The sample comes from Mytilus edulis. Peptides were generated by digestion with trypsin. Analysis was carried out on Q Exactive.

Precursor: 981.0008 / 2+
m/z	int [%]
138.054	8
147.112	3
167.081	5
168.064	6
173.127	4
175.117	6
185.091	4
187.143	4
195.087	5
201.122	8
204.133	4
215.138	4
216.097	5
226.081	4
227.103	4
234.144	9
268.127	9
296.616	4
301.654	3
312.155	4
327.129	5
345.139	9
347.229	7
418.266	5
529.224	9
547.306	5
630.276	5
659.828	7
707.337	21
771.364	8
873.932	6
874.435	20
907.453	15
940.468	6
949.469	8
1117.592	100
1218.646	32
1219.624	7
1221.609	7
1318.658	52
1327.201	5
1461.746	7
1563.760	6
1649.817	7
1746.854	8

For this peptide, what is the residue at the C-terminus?
Lysine (K)

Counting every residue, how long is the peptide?
Residue count: 18.

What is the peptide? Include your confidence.
LTPSTNETPLSLC[+57.0215]EALSK
Probability correct: 0.99

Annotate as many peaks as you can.
147.112 is y1, 234.144 is y2, 347.229 is y3, 418.266 is y4, 547.306 is y5, 707.337 is y6, 907.453 is y8, 1117.592 is y10, 1218.646 is y11, 1461.746 is y13, 1649.817 is y15, 1746.854 is y16, 873.932 is y16²⁺, 215.138 is b2, 187.143 is a2, 167.081 is internal PS-H2O, 173.127 is internal LS-CO, 185.091 is internal PS, 201.122 is internal LS, 216.097 is internal TN, 327.129 is internal TNE-H2O, 345.139 is internal TNE, 529.224 is internal PSTNE, 630.276 is internal PSTNET

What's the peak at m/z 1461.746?
Assignment for m/z 1461.746: y13, i.e. the last 13 residues (NETPLSLCEALSK), charge 1+.

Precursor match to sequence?
Calculation gives m/z 980.9984, hence an error of +2.4 ppm.

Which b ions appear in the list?
b2.

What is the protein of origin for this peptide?
Nitric oxide synthase 1 (MEDL_64768, A0A8S3VI22), residues 956 to 973.